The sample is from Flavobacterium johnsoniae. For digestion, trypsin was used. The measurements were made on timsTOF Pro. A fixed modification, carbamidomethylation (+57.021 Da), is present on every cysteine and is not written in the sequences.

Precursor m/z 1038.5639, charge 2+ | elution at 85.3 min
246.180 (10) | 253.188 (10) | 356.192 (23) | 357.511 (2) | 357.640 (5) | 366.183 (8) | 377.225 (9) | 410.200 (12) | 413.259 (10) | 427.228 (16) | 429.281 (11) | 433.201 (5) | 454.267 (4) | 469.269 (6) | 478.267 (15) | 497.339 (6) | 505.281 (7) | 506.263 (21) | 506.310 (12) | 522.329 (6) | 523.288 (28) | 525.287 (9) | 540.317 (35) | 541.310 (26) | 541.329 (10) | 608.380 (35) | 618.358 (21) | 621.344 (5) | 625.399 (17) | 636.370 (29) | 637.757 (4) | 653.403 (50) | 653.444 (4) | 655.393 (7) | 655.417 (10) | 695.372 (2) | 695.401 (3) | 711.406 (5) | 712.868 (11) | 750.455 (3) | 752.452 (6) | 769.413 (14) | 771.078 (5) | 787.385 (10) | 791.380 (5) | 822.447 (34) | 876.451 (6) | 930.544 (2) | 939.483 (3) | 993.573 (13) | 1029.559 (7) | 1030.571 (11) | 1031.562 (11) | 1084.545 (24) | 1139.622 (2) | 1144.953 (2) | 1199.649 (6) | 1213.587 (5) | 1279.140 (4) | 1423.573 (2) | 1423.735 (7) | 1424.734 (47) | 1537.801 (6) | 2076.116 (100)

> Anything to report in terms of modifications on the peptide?
The answer is no.

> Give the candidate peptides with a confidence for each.
ALINQLPLEFDGFIQMVK
Probability: 99%

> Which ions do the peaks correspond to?
246.18 is y2, 356.19 is int. INQ, 377.23 is y3, 505.28 is y4, 523.29 is b5-NH3, 540.32 is b5, 618.36 is y5, 636.37 is b6-NH3, 653.40 is b6, 750.46 is b7, 822.45 is y7, 1029.56 is precursor-H2O++, 1084.55 is y9, 1213.59 is y10, 1423.74 is y12, 2076.12 is precursor